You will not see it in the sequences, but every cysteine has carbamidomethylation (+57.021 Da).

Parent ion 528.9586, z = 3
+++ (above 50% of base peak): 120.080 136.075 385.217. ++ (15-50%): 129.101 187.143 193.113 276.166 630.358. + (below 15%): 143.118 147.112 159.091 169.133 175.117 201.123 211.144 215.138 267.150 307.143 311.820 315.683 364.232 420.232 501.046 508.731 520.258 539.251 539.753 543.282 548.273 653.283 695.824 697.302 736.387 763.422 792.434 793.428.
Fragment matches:
m/z 147.112: y(1) +K
m/z 307.143: y(2) +C
m/z 420.232: y(3) +L
m/z 630.358: y(5) +PL
m/z 315.683: y(5)^2
m/z 793.428: y(6) +Y
m/z 364.232: b(3) +HIL
m/z 792.434: b(7)
m/z 129.101: y(1)-H2O
m/z 211.144: int(LP)
m/z 120.080: imm F
m/z 136.075: imm Y
Candidates:
1) HILPPSFYPLLCK (confidence 0.99)
Modifications: only the fixed ones
Mass error: +0.4 ppm
Bonds covered: 6 of 12
Precursor neutral mass: 1583.854 Da
Residues whose order the peaks leave open: H1-L3, P4-F7, P9-L10

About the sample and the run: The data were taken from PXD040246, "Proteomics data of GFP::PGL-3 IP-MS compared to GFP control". Derived from Caenorhabditis elegans. Conditions of this sample: material: embryos; treatment: heat stress (26 °C); extract: GFP-Trap immunoprecipitation. Digestion enzyme: trypsin. Precursors were fragmented using HCD; instrument: Orbitrap Exploris 480.